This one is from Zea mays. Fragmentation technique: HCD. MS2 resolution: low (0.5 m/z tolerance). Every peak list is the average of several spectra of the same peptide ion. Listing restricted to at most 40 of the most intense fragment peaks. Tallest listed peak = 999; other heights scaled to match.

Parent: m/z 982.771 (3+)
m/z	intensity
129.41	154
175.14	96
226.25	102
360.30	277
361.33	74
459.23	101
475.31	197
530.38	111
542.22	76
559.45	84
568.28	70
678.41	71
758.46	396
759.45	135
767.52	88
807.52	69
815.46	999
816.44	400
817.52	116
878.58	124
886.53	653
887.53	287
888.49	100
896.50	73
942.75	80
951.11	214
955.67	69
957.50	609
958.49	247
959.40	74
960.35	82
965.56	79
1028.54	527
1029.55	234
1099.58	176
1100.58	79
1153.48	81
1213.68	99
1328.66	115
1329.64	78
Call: EPKPEDEASTSFAASADNAAAAGPADDGGAR, probability 90%
Calculated mass: 2945.2911 Da
Cleavages seen: 12 of 30
Order not shown by the fragments: E1-A8, S9-A16, P24-D26, G28-A30
Marked peaks:
129.41	154	unknown
175.14	96	y1
226.25	102	unknown
360.30	277	y4
361.33	74	y4 isotope
459.23	101	unknown
475.31	197	y5
530.38	111	unknown
542.22	76	unknown
559.45	84	unknown
568.28	70	unknown
678.41	71	b6-H2O
758.46	396	y8
759.45	135	y8 isotope
767.52	88	unknown
807.52	69	b7-H2O
815.46	999	y9
816.44	400	y9 isotope
817.52	116	unknown
878.58	124	unknown
886.53	653	y10
887.53	287	y10 isotope
888.49	100	unknown
896.50	73	b8
942.75	80	unknown
951.11	214	b19-H2O²⁺
955.67	69	unknown
957.50	609	y11
958.49	247	y11 isotope
959.40	74	unknown
960.35	82	b19²⁺
965.56	79	b9-H2O
1028.54	527	y12
1029.55	234	y12 isotope
1099.58	176	y13
1100.58	79	y13 isotope
1153.48	81	b11-H2O
1213.68	99	y14
1328.66	115	y15
1329.64	78	y15 isotope